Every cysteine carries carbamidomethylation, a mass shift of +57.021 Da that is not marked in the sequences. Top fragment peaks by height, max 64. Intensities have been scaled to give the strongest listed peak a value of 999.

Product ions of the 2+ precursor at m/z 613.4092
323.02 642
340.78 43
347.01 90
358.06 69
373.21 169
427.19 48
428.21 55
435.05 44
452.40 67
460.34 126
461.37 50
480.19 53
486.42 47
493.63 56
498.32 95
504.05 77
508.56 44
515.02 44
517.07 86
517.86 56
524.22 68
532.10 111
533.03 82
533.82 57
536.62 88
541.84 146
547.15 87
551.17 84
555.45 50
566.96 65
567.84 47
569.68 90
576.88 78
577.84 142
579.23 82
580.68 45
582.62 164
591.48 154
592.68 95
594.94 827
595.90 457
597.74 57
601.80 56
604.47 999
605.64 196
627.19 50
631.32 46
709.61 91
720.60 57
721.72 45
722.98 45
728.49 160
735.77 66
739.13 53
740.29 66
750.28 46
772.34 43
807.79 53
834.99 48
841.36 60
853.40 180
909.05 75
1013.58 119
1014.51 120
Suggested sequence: VLTALEILILK 98%
Theoretical neutral mass: 1224.8057 Da; Precursor error: -1.5 ppm; Share of listed intensity explained: 24%; Precursor neutral mass: 1224.804 Da; Residues the ladder does not order: V1-L2, T3-L5, E6-I7, I9-K11
What each peak is:
323.02 642 none
340.78 43 none
347.01 90 none
358.06 69 none
373.21 169 y3
427.19 48 none
428.21 55 none
435.05 44 none
452.40 67 none
460.34 126 none
461.37 50 none
480.19 53 b5-H2O
486.42 47 y4
493.63 56 none
498.32 95 b5
504.05 77 none
508.56 44 none
515.02 44 none
517.07 86 none
517.86 56 none
524.22 68 none
532.10 111 none
533.03 82 none
533.82 57 none
536.62 88 none
541.84 146 none
547.15 87 none
551.17 84 none
555.45 50 none
566.96 65 none
567.84 47 none
569.68 90 none
576.88 78 none
577.84 142 none
579.23 82 none
580.68 45 none
582.62 164 none
591.48 154 none
592.68 95 none
594.94 827 none
595.90 457 none
597.74 57 none
601.80 56 none
604.47 999 parent-H2O²⁺
605.64 196 none
627.19 50 none
631.32 46 none
709.61 91 none
720.60 57 none
721.72 45 none
722.98 45 none
728.49 160 y6
735.77 66 none
739.13 53 none
740.29 66 b7
750.28 46 none
772.34 43 none
807.79 53 none
834.99 48 none
841.36 60 none
853.40 180 b8
909.05 75 none
1013.58 119 y9
1014.51 120 none

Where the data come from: Material from Pieris rapae rapae was analysed. The sample: health: wild-caught adult male. Digestion enzyme: trypsin. Acquisition: CID on Orbitrap Fusion Lumos. Fragments were measured at unit resolution, so match them within 0.5 m/z.